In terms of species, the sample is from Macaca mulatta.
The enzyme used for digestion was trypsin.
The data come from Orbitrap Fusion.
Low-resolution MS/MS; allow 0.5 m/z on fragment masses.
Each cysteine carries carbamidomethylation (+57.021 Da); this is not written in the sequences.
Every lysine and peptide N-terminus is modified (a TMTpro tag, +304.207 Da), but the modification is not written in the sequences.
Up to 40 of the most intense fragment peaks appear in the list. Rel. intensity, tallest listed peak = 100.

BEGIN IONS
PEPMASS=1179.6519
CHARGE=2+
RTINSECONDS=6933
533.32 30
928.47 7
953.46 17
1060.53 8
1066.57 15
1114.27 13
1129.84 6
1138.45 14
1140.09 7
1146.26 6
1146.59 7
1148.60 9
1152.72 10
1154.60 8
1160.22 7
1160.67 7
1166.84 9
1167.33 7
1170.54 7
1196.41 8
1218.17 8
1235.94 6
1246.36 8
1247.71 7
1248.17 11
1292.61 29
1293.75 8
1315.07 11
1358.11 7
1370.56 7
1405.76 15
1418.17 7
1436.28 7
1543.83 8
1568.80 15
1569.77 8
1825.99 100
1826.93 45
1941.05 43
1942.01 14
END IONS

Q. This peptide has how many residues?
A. The peptide is 19 residues long.

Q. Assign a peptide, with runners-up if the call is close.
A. {"IDSGLYLGSGYLTAIQNLR": 0.99}

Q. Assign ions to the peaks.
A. 533.32 b(2), 928.47 y(8), 953.46 b(6), 1066.57 b(7), 1148.60 y(10), 1170.54 precursor-H2O 2+, 1292.61 y(12), 1293.75 y(12) 13C, 1405.76 y(13), 1543.83 b(12), 1568.80 y(14), 1569.77 y(14) 13C, 1825.99 y(17), 1826.93 y(17) 13C, 1941.05 y(18), 1942.01 y(18) 13C